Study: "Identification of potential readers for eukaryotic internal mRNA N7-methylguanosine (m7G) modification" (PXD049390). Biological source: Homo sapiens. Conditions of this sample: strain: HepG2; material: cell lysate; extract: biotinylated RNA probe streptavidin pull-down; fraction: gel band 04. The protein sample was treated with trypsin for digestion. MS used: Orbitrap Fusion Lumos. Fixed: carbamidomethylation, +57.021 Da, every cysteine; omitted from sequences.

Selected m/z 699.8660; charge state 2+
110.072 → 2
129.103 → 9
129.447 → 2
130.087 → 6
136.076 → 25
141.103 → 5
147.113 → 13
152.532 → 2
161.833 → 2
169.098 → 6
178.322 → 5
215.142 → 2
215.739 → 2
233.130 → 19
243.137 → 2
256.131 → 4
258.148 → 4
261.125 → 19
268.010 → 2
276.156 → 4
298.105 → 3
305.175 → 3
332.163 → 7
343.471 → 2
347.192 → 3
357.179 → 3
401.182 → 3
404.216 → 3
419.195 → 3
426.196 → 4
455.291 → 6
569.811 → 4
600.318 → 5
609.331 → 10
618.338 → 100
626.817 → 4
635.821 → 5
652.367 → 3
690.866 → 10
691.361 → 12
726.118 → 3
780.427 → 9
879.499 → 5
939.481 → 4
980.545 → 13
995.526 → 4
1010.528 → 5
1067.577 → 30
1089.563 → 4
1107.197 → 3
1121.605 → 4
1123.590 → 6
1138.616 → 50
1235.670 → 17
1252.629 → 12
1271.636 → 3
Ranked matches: no reliable match